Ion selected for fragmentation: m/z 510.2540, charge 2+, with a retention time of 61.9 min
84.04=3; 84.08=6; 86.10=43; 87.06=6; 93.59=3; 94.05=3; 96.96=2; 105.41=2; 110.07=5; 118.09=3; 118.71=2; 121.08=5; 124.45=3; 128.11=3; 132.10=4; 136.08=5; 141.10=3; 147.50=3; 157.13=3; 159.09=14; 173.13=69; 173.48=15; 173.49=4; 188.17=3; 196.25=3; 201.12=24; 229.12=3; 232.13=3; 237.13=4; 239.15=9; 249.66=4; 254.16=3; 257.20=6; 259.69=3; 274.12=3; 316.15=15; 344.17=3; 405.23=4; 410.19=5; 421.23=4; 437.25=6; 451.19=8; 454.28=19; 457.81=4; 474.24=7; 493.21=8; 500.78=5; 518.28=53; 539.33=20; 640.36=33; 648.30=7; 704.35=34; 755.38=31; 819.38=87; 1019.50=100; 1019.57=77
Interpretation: SLDWPRM(+15.99)V
Chance of being right: 99%
Also possible: none close
Formula: C45H70N12O13S | Calculated mass: 1018.4906 Da | Error: +2.8 ppm | Share of listed intensity explained: 67% | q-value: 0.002 | From protein: Ribosomal biogenesis protein LAS1L (LAS1L, Q9Y4W2) | Location: 459-466 | Precursor neutral mass: 1018.493 Da
Fragment ions:
84.04=3 = unknown; 84.08=6 = unknown; 86.10=43 = imm(L/I); 87.06=6 = unknown; 93.59=3 = unknown; 94.05=3 = unknown; 96.96=2 = unknown; 105.41=2 = unknown; 110.07=5 = unknown; 118.09=3 = y1; 118.71=2 = unknown; 121.08=5 = unknown; 124.45=3 = unknown; 128.11=3 = unknown; 132.10=4 = unknown; 136.08=5 = unknown; 141.10=3 = unknown; 147.50=3 = unknown; 157.13=3 = unknown; 159.09=14 = imm(W); 173.13=69 = a2; 173.48=15 = unknown; 173.49=4 = unknown; 188.17=3 = unknown; 196.25=3 = unknown; 201.12=24 = b2; 229.12=3 = int. LD; 232.13=3 = unknown; 237.13=4 = unknown; 239.15=9 = unknown; 249.66=4 = unknown; 254.16=3 = int. PR; 257.20=6 = unknown; 259.69=3 = unknown; 274.12=3 = unknown; 316.15=15 = b3; 344.17=3 = y5-NH3^2; 405.23=4 = unknown; 410.19=5 = y6^2; 421.23=4 = y3; 437.25=6 = unknown; 451.19=8 = unknown; 454.28=19 = y4-CH4SO; 457.81=4 = unknown; 474.24=7 = unknown; 493.21=8 = unknown; 500.78=5 = unknown; 518.28=53 = y4; 539.33=20 = unknown; 640.36=33 = y5-CH4SO; 648.30=7 = unknown; 704.35=34 = y5; 755.38=31 = b6; 819.38=87 = y6; 1019.50=100 = p; 1019.57=77 = unknown

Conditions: Sample species: Homo sapiens. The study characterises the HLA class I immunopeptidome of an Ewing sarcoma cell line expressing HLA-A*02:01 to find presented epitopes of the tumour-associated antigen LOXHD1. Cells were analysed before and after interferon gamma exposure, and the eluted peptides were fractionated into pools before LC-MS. Conditions of this sample: run type: fraction series; strain: SK-N-MC expressing HLA-A*02:01; material: cells; health: Ewing sarcoma; treatment: untreated; extract: HLA class I peptides (bb7.2 immunoprecipitation); fraction: 8. These are peptides measured without any protease digest. Mass spectrometer: Orbitrap Fusion.